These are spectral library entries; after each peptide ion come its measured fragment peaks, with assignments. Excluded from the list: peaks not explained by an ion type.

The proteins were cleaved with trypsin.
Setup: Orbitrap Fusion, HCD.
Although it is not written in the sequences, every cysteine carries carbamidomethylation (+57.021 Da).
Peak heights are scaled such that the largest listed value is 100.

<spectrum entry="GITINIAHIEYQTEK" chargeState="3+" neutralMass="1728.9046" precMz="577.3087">
<moz>129.103 130.086 136.076 143.118 147.113 171.113 187.144 200.139 209.103 215.139 228.134 254.150 258.145 272.160 276.155 299.171 322.186 329.182 377.203 436.232 442.267 524.257 559.776 571.304 616.320 664.828 668.325 673.339 729.883 771.895 780.407 797.368 910.449 1047.510 1118.546 1345.677 1346.681</moz>
<rel>14 8 17 100 13 19 55 18 6 27 20 9 5 10 5 6 5 19 8 5 7 12 13 11 7 7 8 44 24 4 49 14 21 24 22 5 6</rel>
<ann>"y1-H2O" "y1-NH3" "imm. Y" "a2" "y1" "b2" "int. IT-CO" "int. IN-CO" "int. AH" "int. IT" "int. IN" "b3-H2O" "y2-H2O" "b3" "y2" "int. NIA" "int. IAH" "int. TIN" "y3" "int. NIAH" "int. ITIN" "y8++" "y9++" "prec-H2O+++" "y10++" "y11-NH3++" "y5" "y11++" "y12++" "y13-NH3++" "y13++" "y6" "y7" "y8" "y9" "y11" "y11 isotope"</ann>
</spectrum>
Confidence: very high

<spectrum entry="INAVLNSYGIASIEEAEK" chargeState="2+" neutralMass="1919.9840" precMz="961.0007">
<moz>129.102 136.076 147.113 185.164 213.160 228.134 243.134 259.092 285.156 299.171 347.192 370.243 372.175 398.239 476.236 718.366 805.390 876.431 989.518 1046.534 1209.601 1296.630 1410.670 1523.753</moz>
<rel>19 39 19 13 12 62 16 16 13 100 15 15 11 48 14 12 19 38 17 37 27 30 48 31</rel>
<ann>"y1-H2O" "imm. Y" "y1" "int. VL-CO" "int. VL" "b2" "int. IE" "int. EE" "int. NAV" "b3" "y3" "a4" "int. IEE" "b4" "y4" "y6" "y7" "y8" "y9" "y10" "y11" "y12" "y13" "y14"</ann>
</spectrum>
Confidence: very high

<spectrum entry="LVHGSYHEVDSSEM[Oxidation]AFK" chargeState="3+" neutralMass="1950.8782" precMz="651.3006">
<moz>120.081 129.102 130.086 136.076 147.113 185.165 294.181 350.219 365.217 397.700 445.183 462.222 580.583 629.965 751.356 769.841 794.336 801.839 815.360 838.367 866.388 870.371 930.389 965.457 1029.458 1094.504 1158.494</moz>
<rel>21 63 16 14 33 67 17 35 11 45 21 59 100 21 13 31 15 45 17 34 39 58 51 21 43 16 17</rel>
<ann>"imm. F" "y1-H2O" "y1-NH3" "imm. Y" "y1" "a2" "y2" "b3" "y3" "b7++" "int. HGSY" "b8++" "y15+++" "prec-CH4SO+++" "y7-CH4SO" "y14-CH4SO++" "b14++" "y14++" "y7" "y15-CH4SO++" "y8-CH4SO" "y15++" "y8" "y9-CH4SO" "y9" "y10-CH4SO" "y10"</ann>
</spectrum>
Confidence: very high

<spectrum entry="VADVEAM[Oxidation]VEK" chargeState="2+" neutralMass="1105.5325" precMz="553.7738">
<moz>129.102 130.086 143.118 147.113 171.113 258.145 286.140 357.213 529.298 593.294 658.340 722.339 757.412 821.405 872.435 936.434 943.473 1007.470</moz>
<rel>100 12 76 32 60 11 66 11 10 27 22 49 12 28 46 90 12 45</rel>
<ann>"y1-H2O" "y1-NH3" "a2" "y1" "b2" "a3" "b3" "y3-H2O" "y5-CH4SO" "y5" "y6-CH4SO" "y6" "y7-CH4SO" "y7" "y8-CH4SO" "y8" "y9-CH4SO" "y9"</ann>
</spectrum>
Confidence: very high